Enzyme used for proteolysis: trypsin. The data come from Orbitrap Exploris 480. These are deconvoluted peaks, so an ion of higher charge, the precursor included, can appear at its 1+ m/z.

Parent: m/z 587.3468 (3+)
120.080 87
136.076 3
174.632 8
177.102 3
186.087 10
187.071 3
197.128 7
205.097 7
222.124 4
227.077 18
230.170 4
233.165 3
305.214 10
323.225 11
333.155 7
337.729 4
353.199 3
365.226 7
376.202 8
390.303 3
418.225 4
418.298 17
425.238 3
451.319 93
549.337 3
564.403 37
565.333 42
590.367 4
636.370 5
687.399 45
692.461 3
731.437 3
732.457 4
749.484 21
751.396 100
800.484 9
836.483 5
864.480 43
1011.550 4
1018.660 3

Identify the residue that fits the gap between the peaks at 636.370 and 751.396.
The difference is 115.026, which corresponds to aspartate (D), residue mass 115.027.

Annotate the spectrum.
751.396 (b4) | 451.319 (y1) | 120.080 (immonium F) | 687.399 (b4-64) | 864.480 (b5) | 565.333 (b2) | 564.403 (y2) | 749.484 (y4) | 418.298 (b1) | 305.214 (intact tag) | 186.087 (int GQ) | 800.484 (b5-64) | 333.155 (int FGQ) | 205.097 (int FG) | 836.483 (a5) | 636.370 (b3) | 732.457 (y4-17) | 1011.550 (b6) | 187.071 (int AD) | 692.461 (y3) | 177.102 (int FG-28) | 390.303 (a1)

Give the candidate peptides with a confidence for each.
(tmtpro)-LM(ox)ADIFGQIK(tmtpro)
Probability: 99%

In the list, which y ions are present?
y1, y2, y3 and y4.

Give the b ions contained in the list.
b1, b2, b3, b4, b5 and b6.

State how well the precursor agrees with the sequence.
With a calculated m/z of 587.3473, the error comes to -0.8 ppm.